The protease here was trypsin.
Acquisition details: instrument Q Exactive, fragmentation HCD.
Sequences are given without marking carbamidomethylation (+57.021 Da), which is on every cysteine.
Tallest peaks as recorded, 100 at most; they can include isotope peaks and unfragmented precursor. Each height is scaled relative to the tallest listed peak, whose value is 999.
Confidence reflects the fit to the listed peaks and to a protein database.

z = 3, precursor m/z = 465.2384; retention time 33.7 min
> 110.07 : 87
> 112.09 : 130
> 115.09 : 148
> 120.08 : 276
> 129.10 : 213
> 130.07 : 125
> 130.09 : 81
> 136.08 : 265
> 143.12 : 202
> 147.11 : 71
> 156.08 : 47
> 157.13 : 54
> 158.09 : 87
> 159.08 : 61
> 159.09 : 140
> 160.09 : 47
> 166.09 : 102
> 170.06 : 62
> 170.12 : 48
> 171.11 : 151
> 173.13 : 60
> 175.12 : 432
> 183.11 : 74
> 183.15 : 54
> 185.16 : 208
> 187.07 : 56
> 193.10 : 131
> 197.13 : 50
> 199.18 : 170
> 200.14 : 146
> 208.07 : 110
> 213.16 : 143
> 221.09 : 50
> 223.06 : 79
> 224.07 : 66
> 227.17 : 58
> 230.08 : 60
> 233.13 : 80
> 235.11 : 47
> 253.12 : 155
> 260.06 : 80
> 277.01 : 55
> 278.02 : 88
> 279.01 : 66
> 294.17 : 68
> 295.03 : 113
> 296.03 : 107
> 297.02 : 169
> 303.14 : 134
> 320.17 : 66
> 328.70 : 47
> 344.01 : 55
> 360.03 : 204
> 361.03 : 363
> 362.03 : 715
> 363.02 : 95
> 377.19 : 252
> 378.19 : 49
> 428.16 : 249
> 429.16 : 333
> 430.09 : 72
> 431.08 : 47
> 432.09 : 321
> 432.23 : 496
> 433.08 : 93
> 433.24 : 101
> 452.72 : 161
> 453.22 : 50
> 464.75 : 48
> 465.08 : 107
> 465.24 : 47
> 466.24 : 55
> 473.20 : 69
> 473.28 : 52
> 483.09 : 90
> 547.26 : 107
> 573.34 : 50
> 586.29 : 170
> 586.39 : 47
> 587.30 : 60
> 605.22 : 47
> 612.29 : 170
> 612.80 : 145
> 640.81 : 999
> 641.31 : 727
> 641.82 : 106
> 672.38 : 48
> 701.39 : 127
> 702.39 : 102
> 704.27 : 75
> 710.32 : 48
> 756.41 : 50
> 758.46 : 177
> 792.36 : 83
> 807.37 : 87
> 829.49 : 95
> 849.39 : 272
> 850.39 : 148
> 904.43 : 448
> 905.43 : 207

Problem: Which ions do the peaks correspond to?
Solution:
175.12	y1
432.23	y3
547.26	y4
710.32	y5
807.37	y6
904.43	y7
452.72	y7²⁺
612.29	y9²⁺
640.81	y10²⁺
171.11	b2
294.17	b5²⁺
158.09	y1-NH3
143.12	a2
377.19	GYR internal
473.20	PPYD internal
112.09	immonium R-NH3
136.08	immonium Y
159.09	immonium W
378.19	GYR internal 13C
433.24	y3 13C
453.22	y7²⁺ 13C
641.31	y10²⁺ 13C
641.82	y10²⁺ 13C2
905.43	y7 13C

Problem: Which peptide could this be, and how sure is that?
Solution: LGYRPPYDWAR
Est. probability: 99%

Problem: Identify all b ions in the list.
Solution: b2 and b5.

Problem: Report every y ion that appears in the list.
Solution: y1, y3, y4, y5, y6, y7, y9 and y10.